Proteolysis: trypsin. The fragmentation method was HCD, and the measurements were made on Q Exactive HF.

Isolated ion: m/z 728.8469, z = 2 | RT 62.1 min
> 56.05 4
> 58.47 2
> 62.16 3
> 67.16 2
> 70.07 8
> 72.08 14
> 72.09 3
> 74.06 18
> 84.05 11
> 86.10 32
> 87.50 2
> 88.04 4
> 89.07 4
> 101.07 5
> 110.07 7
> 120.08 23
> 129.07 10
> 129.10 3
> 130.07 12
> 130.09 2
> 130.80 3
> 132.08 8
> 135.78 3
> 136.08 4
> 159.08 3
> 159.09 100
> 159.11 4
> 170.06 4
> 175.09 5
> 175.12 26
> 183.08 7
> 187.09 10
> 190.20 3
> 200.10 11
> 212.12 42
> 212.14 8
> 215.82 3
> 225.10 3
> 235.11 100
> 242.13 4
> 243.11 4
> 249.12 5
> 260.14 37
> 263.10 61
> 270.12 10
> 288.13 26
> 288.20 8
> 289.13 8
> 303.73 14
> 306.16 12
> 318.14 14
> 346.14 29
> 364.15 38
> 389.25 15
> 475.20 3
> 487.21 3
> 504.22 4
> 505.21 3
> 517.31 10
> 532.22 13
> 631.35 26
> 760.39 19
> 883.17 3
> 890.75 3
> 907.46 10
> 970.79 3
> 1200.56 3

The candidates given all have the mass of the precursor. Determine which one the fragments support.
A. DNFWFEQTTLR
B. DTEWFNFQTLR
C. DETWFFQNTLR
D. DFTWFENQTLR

(D)
Per candidate, the matched b and y ions number 3 for A, 4 for B, 4 for C and 9 for D.

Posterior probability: 0.99
Annotated peaks: imm. T = 74.06 | imm. E-18 = 84.05 | imm. L/I = 86.10 | a1 = 88.04 | imm. Q = 101.07 | imm. F = 120.08 | imm. W = 159.09 | y1 = 175.12 | a2 = 235.11 | internal NQ = 243.11 | internal FT = 249.12 | internal TW-28 = 260.14 | b2 = 263.10 | internal TW-18 = 270.12 | internal TW = 288.13 | y2 = 288.20 | b3-18 = 346.14 | b3 = 364.15 | y3 = 389.25 | y4 = 517.31 | b4-18 = 532.22 | y5 = 631.35 | y6 = 760.39 | y7 = 907.46